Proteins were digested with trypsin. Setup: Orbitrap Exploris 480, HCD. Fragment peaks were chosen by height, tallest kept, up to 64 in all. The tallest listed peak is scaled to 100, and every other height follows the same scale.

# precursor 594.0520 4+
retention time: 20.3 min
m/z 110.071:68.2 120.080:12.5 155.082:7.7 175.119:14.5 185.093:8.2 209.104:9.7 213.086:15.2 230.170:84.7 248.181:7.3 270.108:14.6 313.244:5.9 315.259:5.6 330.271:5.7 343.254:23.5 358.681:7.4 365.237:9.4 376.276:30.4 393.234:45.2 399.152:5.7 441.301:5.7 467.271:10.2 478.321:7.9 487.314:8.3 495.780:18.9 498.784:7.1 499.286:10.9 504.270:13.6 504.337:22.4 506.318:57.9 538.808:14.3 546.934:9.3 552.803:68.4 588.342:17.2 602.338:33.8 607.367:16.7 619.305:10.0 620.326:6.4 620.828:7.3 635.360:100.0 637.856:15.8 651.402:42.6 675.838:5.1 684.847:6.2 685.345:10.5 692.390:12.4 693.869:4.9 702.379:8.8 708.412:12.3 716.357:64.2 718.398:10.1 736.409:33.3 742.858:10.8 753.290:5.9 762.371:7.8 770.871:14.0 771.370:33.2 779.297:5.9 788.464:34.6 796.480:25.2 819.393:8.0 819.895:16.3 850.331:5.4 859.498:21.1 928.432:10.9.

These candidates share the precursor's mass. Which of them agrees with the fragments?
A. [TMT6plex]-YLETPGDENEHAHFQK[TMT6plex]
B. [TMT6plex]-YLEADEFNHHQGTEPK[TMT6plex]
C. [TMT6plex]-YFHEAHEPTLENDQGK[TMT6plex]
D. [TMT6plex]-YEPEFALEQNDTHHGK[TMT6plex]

The answer is A. Totals of matched b and y ions: 14 for A, 4 for B, 2 for C and 2 for D.

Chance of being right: 99%
Peak labels:
110.071 immonium H
120.080 immonium F
155.082 int(PG)
209.104 int(HA)
230.170 whole tag
270.108 int(PGD)
365.237 a1+
376.276 y1+
393.234 b1+
399.152 int(PGDE)
478.321 a2+
498.784 y6++
504.337 y2+
506.318 b2+
607.367 a3+
620.326 y8++
620.828 y8++ isotope
635.360 b3+
651.402 y3+
675.838 y9-H2O++
684.847 y9++
708.412 a4+
718.398 b4-H2O+
736.409 b4+
770.871 y11++
788.464 y4+
819.393 y12++
859.498 y5+